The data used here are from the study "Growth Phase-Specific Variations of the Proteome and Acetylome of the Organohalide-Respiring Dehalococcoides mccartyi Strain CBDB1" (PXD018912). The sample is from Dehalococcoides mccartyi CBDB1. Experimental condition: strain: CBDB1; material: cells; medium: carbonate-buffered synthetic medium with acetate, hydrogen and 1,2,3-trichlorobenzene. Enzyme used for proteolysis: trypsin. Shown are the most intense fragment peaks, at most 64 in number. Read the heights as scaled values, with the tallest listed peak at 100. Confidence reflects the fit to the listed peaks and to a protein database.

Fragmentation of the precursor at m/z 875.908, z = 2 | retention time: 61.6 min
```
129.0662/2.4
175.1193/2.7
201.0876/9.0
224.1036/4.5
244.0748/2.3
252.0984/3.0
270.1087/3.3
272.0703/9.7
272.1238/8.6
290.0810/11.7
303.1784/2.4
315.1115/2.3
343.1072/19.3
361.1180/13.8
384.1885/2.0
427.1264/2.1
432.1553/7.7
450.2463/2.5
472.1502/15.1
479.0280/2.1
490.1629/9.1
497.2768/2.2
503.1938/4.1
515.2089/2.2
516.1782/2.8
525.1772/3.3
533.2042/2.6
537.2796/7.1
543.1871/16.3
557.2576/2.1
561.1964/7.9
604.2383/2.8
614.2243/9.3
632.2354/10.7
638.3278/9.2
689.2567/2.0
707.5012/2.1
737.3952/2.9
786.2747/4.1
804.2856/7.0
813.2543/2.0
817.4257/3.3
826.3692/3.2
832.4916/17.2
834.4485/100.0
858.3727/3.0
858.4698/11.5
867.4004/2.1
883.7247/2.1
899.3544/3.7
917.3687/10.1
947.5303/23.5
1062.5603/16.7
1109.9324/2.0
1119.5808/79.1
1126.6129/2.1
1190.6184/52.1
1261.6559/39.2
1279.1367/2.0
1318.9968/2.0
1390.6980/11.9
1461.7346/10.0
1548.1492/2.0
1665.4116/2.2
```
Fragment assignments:
175.1193 → y1 +R
303.1784 → y3 +GA
450.2463 → y4 +F
537.2796 → y5 +S
638.3278 → y6 +T
737.3952 → y7 +V
834.4485 → y8 +P
947.5303 → y9 +I
1062.5603 → y10 +D
1119.5808 → y11 +G
1190.6184 → y12 +A
1261.6559 → y13 +A
1390.6980 → y14 +E
1461.7346 → y15 +A
290.0810 → b2 +EC(cam)
361.1180 → b3 +A
490.1629 → b4 +E
561.1964 → b5 +A
632.2354 → b6 +A
689.2567 → b7 +G
804.2856 → b8 +D
917.3687 → b9 +I
817.4257 → y8-NH3
272.0703 → b2-H2O
343.1072 → b3-H2O
472.1502 → b4-H2O
543.1871 → b5-H2O
614.2243 → b6-H2O
786.2747 → b8-H2O
899.3544 → b9-H2O
533.2042 → a5
604.2383 → a6
867.4004 → parent-NH3^2
129.0662 → int AG
201.0876 → int AE
272.1238 → int AEA
432.1553 → int C(cam)AEA
Proposed sequence: EC(cam)AEAAGDIPVTSFGAR [firm, 99%]
Molecular formula: C73H115N21O27S; Calculated mass: 1749.7992 Da; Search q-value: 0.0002; Protein: nicotinate phosphoribosyltransferase (pncB, A0A916KN85); Protein positions: 120-136; Measured neutral mass: 1749.801 Da; Stretches of unproven order: E1-C2, G15-A16